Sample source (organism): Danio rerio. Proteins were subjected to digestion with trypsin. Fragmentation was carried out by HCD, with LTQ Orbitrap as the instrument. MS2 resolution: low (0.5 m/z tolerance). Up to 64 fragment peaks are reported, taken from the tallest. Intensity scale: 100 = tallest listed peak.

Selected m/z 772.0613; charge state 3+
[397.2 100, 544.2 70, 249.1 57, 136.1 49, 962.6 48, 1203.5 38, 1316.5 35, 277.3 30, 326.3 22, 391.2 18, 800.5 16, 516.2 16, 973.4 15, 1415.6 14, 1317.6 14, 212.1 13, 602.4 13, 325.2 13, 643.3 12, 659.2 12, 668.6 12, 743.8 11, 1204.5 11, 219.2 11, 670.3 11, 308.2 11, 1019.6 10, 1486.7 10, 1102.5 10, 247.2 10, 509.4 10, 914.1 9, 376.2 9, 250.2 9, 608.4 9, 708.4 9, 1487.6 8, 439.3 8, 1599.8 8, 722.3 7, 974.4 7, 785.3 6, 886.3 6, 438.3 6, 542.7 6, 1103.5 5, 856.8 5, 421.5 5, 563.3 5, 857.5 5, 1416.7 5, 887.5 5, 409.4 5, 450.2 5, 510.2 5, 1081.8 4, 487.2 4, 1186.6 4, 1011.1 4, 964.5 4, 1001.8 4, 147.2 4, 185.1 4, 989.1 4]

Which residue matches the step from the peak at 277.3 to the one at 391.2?
Gap of 113.9 observed, consistent with residue mass 114.0 for asparagine (N).

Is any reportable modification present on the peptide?
No modification to report.

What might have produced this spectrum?
#1 YLNPNLLAVITESTDTHQER: very strong

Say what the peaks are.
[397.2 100 [none], 544.2 70 [none], 249.1 57 [a2], 136.1 49 [imm(Y)], 962.6 48 [y17^2], 1203.5 38 [y10], 1316.5 35 [y11], 277.3 30 [b2], 326.3 22 [none], 391.2 18 [b3], 800.5 16 [y14^2], 516.2 16 [none], 973.4 15 [y8], 1415.6 14 [y12], 1317.6 14 [y11 isotope], 212.1 13 [none], 602.4 13 [y10^2 or b5], 325.2 13 [none], 643.3 12 [none], 659.2 12 [y11^2], 668.6 12 [none], 743.8 11 [y13^2], 1204.5 11 [y10 isotope], 219.2 11 [none], 670.3 11 [y5], 308.2 11 [none], 1019.6 10 [y18^2], 1486.7 10 [y13], 1102.5 10 [y9], 247.2 10 [none], 509.4 10 [none], 914.1 9 [y16^2], 376.2 9 [none], 250.2 9 [none], 608.4 9 [none], 708.4 9 [y12^2], 1487.6 8 [y13 isotope], 439.3 8 [none], 1599.8 8 [y14], 722.3 7 [none], 974.4 7 [y8 isotope], 785.3 6 [y6], 886.3 6 [y7], 438.3 6 [none], 542.7 6 [none], 1103.5 5 [y9 isotope], 856.8 5 [y15^2], 421.5 5 [none], 563.3 5 [none], 857.5 5 [none], 1416.7 5 [y12 isotope], 887.5 5 [none], 409.4 5 [none], 450.2 5 [b8^2], 510.2 5 [none], 1081.8 4 [none], 487.2 4 [y8^2], 1186.6 4 [none], 1011.1 4 [none], 964.5 4 [none], 1001.8 4 [none], 147.2 4 [none], 185.1 4 [none], 989.1 4 [none]]

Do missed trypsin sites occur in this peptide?
No missed sites.